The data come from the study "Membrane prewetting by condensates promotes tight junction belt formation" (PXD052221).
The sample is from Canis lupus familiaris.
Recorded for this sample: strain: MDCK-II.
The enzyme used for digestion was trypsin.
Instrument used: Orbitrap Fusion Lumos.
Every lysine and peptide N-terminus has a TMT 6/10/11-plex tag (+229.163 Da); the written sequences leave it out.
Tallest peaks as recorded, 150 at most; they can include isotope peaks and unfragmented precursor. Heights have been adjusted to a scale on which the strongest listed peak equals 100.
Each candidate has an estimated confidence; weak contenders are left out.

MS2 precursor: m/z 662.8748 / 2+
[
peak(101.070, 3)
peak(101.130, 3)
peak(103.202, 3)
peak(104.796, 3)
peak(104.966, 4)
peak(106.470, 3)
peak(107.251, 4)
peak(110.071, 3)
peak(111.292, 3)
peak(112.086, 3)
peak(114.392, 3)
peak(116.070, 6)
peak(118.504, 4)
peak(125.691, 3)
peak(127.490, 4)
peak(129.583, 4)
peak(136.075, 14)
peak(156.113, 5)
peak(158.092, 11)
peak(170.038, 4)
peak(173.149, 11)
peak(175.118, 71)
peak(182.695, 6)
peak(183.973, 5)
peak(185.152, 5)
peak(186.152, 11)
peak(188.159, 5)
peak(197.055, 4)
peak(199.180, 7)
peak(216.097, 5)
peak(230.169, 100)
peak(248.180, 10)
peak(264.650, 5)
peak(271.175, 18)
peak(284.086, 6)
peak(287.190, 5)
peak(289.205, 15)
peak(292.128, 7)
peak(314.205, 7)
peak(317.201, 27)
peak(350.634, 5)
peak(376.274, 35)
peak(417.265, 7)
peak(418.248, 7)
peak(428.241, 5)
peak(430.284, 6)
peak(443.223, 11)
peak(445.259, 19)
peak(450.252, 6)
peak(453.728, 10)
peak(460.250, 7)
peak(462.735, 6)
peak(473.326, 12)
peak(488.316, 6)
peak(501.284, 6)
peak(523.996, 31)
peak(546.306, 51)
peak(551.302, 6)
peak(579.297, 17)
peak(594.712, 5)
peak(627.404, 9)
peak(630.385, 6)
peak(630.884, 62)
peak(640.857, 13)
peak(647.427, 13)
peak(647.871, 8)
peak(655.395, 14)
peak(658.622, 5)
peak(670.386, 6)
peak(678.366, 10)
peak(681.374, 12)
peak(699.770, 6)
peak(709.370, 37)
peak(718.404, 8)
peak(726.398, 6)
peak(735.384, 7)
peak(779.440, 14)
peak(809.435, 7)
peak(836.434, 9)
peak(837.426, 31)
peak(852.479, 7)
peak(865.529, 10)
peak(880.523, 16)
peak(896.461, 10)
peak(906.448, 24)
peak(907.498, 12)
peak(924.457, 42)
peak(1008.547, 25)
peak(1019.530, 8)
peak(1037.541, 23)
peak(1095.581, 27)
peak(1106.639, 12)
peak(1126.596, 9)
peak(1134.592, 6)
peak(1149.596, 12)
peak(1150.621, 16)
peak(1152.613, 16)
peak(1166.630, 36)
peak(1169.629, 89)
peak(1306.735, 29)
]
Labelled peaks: y1+ = 175.118; y4+ = 488.316; y6+ = 779.440; y7+ = 907.498; y8+ = 1008.547; b1+ = 317.201; b2+ = 418.248; b3+ = 546.306; b4+ = 709.370; b5+ = 837.426; b6+ = 924.457; b7+ = 1037.541; b8+ = 1150.621; y1-NH3+ = 158.092; y2-NH3+ = 271.175; b6-H2O+ = 906.448; b7-H2O+ = 1019.530; a1+ = 289.205; a4+ = 681.374; a5+ = 809.435; a6+ = 896.461; int SLL = 314.205; Imm-Q = 101.070; Imm-R-NH3 = 112.086; Imm-Y = 136.075; tag ion = 230.169
Interpretation: STQYQSLLR - confident
Elemental formula: C55[13C]4H98N15[15N]O18
Calculated monoisotopic mass: 1323.7350 Da
Explained intensity: 43%
Source protein: Dystonin (DST, A0A8C0N4J9)
Residues: 4923-4931
Observed mass: 1323.735 Da
Stretches of unproven order: none